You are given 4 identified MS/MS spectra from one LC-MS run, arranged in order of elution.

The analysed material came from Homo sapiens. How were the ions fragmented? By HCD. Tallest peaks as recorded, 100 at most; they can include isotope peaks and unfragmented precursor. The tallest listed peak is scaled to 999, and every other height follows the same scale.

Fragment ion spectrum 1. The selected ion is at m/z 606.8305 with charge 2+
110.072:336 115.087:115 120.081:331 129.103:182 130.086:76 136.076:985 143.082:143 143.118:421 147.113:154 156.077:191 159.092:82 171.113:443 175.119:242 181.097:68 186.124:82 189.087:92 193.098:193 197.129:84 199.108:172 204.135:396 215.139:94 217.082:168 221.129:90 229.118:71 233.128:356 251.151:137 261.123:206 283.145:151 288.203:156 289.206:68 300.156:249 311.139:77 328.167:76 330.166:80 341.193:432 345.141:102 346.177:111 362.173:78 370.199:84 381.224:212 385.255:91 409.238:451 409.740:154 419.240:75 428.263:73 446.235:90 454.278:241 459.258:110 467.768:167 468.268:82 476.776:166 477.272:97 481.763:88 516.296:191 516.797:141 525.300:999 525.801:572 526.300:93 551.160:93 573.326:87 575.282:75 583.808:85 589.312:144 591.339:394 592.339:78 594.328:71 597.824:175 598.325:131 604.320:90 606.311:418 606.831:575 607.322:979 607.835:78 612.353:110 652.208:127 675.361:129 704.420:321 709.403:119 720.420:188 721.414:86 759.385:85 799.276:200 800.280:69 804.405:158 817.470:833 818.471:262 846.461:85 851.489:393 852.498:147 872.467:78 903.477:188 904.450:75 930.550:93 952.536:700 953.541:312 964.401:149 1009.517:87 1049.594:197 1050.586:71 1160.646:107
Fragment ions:
- H immonium, 110.072
- F immonium, 120.081
- y1-H2O, 129.103
- y1-NH3, 130.086
- Y immonium, 136.076
- y1, 147.113
- internal PT-CO, 171.113
- internal PT-H2O, 181.097
- y2-H2O, 186.124
- internal PT, 199.108
- y2, 204.135
- a2, 233.128
- internal LH, 251.151
- b2, 261.123
- internal PTF-H2O, 328.167
- y3, 341.193
- internal PTF, 346.177
- b3, 362.173
- y4, 454.278
- internal PTFL, 459.258
- y8-H2O^2, 467.768
- y8-H2O^2 13C, 468.268
- y8^2, 476.776
- y9-H2O^2, 516.296
- y9-H2O^2 13C, 516.797
- y9^2, 525.300
- y9^2 13C, 525.801
- y9^2 13C2, 526.300
- y5, 591.339
- y5 13C, 592.339
- precursor-H2O^2, 597.824
- precursor-H2O^2 13C, 598.325
- b5-H2O, 604.320
- precursor^2, 606.831
- y6, 704.420
- internal PTFLHL, 709.403
- b6, 759.385
- y7, 851.489
- y7 13C, 852.498
- b7, 872.467
- y8, 952.536
- y8 13C, 953.541
- b8, 1009.517
- y9, 1049.594
Top hit: YPTFLHLHGK, confident
Elemental formula: C59H85N15O13
Measured neutral mass: 1211.646 Da

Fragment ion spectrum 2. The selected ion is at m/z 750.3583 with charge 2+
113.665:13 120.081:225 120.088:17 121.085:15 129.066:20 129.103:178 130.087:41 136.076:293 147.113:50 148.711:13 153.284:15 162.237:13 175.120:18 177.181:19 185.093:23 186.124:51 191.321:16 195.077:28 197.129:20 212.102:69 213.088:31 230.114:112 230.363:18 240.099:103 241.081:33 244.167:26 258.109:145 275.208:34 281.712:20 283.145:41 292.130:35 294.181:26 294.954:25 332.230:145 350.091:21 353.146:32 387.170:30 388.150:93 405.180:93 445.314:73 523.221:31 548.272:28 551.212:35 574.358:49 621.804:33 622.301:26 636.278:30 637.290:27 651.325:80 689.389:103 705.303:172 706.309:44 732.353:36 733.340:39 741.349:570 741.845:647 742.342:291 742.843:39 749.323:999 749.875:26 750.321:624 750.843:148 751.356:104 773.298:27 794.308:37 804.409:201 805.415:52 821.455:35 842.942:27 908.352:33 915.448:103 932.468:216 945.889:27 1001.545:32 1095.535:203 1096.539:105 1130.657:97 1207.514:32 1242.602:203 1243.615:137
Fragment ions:
- F immonium, 120.081
- F immonium 13C, 121.085
- y1-H2O, 129.103
- y1-NH3, 130.087
- Y immonium, 136.076
- y1, 147.113
- internal GK, 186.124
- a2, 230.114
- b2-H2O, 240.099
- b2-NH3, 241.081
- b2, 258.109
- y2, 275.208
- internal YQ, 292.130
- y3, 332.230
- b3-H2O, 387.170
- b3-NH3, 388.150
- b3, 405.180
- y4, 445.314
- y9^2, 548.272
- b4-NH3, 551.212
- y5, 574.358
- y10^2, 621.804
- y10^2 13C, 622.301
- y6, 689.389
- precursor-H2O^2, 741.349
- precursor-NH3^2, 741.845
- precursor-NH3^2 13C, 742.342
- precursor-NH3^2 13C2, 742.843
- b6-NH3, 794.308
- y7, 804.409
- y7 13C, 805.415
- b7-H2O, 908.352
- y8-NH3, 915.448
- y8, 932.468
- y9, 1095.535
- y9 13C, 1096.539
- y10, 1242.602
- y10 13C, 1243.615
Top hit: QEFYQDDELGKK, confident
Elemental formula: C66H98N16O24
Measured neutral mass: 1498.702 Da

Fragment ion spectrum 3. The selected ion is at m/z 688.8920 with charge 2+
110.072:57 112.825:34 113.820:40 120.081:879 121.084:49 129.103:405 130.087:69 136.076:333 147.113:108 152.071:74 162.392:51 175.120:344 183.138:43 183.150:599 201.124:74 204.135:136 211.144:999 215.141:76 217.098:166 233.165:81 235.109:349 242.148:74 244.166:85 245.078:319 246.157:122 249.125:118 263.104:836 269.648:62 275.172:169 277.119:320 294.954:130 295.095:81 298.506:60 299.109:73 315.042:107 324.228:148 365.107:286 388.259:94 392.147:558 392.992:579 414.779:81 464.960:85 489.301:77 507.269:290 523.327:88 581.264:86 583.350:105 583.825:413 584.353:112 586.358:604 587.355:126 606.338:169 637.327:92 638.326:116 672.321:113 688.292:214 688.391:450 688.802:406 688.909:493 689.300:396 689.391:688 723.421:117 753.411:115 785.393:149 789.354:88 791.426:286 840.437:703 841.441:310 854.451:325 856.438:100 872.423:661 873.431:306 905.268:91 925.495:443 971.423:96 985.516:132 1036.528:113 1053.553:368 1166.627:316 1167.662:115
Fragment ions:
- H immonium, 110.072
- y1-H2O, 129.103
- y1-NH3, 130.087
- y1, 147.113
- a2, 183.150
- y2, 204.135
- b2, 211.144
- internal LAG, 242.148
- y3, 275.172
- b3, 324.228
- y4, 388.259
- y5, 489.301
- b5, 523.327
- y11^2, 583.825
- y6, 586.358
- y7, 723.421
- b7, 791.426
- y8, 854.451
- y9, 925.495
- y10-NH3, 1036.528
- y10, 1053.553
- y11, 1166.627
Top hit: PLIQAMHPTLAGK, confident
Elemental formula: C62H105N17O16S
Measured neutral mass: 1375.769 Da

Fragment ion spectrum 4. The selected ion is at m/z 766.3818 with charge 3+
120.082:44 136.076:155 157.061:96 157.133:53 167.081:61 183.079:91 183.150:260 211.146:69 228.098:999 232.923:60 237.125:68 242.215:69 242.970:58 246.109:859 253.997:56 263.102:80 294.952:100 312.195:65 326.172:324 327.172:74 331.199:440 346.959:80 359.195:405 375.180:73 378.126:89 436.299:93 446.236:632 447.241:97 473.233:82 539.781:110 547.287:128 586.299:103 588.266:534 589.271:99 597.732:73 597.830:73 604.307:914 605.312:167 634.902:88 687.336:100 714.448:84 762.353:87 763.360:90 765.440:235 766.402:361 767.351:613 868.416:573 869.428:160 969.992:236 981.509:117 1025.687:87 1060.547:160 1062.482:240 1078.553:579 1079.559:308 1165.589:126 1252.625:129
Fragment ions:
- F immonium, 120.082
- Y immonium, 136.076
- b2-H2O, 157.061
- internal IP-CO, 183.150
- internal IP, 211.146
- b3-H2O, 228.098
- b3, 246.109
- internal DF, 263.102
- internal PLT, 312.195
- internal PLD, 326.172
- internal PLD 13C, 327.172
- a4, 331.199
- b4, 359.195
- y7-H2O^2, 375.180
- y4, 446.236
- y4 13C, 447.241
- y10^2, 539.781
- y5, 547.287
- y6-H2O, 586.299
- internal PLDFD, 588.266
- internal PLDFD 13C, 589.271
- y6, 604.307
- y6 13C, 605.312
- internal PLDFDV, 687.336
- y8, 868.416
- y18^2, 969.992
- y9, 981.509
- y10-H2O, 1060.547
- y10, 1078.553
- y10 13C, 1079.559
- y11, 1165.589
- y12, 1252.625
Top hit: SSAIPLDFDVSSPLTYGTPSSR, probable
Elemental formula: C101H157N25O36
Measured neutral mass: 2296.124 Da